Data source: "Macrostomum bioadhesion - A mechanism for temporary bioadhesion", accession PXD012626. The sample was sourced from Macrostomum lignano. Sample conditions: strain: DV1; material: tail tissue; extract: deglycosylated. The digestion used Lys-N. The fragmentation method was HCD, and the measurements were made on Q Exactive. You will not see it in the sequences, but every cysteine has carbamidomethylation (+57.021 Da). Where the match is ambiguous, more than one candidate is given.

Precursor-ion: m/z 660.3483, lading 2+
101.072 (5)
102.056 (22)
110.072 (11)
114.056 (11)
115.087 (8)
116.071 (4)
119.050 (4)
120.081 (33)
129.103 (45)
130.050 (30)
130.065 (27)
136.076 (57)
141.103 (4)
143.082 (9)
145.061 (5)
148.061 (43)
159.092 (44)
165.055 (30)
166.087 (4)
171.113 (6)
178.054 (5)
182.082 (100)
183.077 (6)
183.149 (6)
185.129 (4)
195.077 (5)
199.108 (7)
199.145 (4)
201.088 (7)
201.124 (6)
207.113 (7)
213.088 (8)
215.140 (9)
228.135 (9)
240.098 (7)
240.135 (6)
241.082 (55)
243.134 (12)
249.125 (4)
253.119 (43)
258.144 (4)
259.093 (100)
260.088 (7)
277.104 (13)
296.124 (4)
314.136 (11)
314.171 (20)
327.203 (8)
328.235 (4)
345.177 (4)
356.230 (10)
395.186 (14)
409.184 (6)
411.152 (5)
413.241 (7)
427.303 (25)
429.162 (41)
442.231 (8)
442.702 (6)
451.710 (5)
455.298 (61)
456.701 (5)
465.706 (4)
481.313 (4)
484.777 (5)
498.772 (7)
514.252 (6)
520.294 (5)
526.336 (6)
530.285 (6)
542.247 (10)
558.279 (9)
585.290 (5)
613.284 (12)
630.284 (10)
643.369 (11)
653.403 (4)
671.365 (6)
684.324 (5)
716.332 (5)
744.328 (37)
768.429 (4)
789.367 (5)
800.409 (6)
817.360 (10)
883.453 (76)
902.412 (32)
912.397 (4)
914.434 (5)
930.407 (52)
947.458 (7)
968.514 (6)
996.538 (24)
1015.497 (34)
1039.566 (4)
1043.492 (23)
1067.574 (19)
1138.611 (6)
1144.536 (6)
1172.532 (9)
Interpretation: KGGLVPTDDLAAY [firm]
Molecular formula: C59H94N14O20; Calculated monoisotopic mass: 1318.6769 Da; Share of listed intensity explained: 35%; Bonds covered: 8 of 12; Measured neutral mass: 1318.682 Da; Residues the ladder does not order: K1-L4, P6-T7
Peak annotations: Imm-Y = 136.076 | y1 = 182.082 | internal GGL = 228.135 | y2 = 253.119 | internal PTD-18 = 296.124 | internal PTD = 314.136 | b7^2 = 327.203 | a4 = 328.235 | b4 = 356.230 | a5 = 427.303 | internal PTDD = 429.162 | b9^2 = 442.231 | b5 = 455.298 | b10^2 = 498.772 | internal PTDDL = 542.247 | internal PTDDLA = 613.284 | b7 = 653.403 | b8 = 768.429 | b9 = 883.453 | b10 = 996.538 | b11 = 1067.574 | b12 = 1138.611